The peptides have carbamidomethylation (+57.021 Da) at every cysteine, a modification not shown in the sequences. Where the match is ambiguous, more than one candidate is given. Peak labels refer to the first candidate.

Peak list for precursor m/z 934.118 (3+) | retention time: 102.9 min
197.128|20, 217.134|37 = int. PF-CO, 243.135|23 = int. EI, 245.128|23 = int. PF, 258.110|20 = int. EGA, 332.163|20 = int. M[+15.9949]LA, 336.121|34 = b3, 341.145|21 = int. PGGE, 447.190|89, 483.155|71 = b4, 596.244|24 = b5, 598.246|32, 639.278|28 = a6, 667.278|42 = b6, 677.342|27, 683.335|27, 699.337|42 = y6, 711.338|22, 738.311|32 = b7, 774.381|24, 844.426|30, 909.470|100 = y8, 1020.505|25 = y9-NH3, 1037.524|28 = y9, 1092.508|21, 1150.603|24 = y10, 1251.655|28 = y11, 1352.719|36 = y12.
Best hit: DGYM[+15.9949]LAAPGGEGAEITTIQPLPFSDLV and a sodium ion in place of a proton (+21.982 Da), position not fixed by the fragments
Confidence: 40%
Measured neutral mass: 2799.332 Da

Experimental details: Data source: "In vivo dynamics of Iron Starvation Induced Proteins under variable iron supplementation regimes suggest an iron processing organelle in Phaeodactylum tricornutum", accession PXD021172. Sample organism: Phaeodactylum tricornutum. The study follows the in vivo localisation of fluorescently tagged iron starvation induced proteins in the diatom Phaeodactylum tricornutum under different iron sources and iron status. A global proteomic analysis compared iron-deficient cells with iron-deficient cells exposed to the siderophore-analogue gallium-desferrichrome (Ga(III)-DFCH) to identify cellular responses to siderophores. Recorded for this sample: material: cells. Protein digestion was performed with trypsin. Run on Q Exactive Plus.